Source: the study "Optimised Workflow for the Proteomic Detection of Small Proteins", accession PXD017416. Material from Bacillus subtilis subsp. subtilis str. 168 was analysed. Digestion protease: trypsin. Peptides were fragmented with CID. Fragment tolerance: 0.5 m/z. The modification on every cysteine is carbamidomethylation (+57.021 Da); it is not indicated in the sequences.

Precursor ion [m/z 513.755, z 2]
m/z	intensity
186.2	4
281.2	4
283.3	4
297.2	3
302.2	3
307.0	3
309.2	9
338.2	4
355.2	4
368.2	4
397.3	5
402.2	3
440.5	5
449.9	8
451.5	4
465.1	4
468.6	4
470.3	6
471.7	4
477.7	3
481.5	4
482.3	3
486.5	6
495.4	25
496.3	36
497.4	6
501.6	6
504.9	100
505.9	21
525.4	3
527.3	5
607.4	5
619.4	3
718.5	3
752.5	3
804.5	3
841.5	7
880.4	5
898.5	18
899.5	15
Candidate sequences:
#1 KGSFAQTCK: 98%
Elemental formula: C43H71N13O14S | Monoisotopic mass: 1025.4964 Da | Explained intensity: 41% | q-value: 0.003 | Protein's organism: Bacillus subtilis | Order taken from the database: S3-F4, A5-Q6, C8-K9
Interpreted peaks:
186.2	4	b2
281.2	4	?
283.3	4	?
297.2	3	?
302.2	3	?
307.0	3	y2
309.2	9	?
338.2	4	?
355.2	4	?
368.2	4	?
397.3	5	?
402.2	3	b4-H2O
440.5	5	?
449.9	8	y8^2+
451.5	4	?
465.1	4	?
468.6	4	?
470.3	6	?
471.7	4	?
477.7	3	?
481.5	4	?
482.3	3	?
486.5	6	?
495.4	25	?
496.3	36	?
497.4	6	?
501.6	6	?
504.9	100	p-H2O^2+
505.9	21	?
525.4	3	?
527.3	5	?
607.4	5	y5
619.4	3	b6
718.5	3	?
752.5	3	?
804.5	3	?
841.5	7	y7
880.4	5	?
898.5	18	y8
899.5	15	?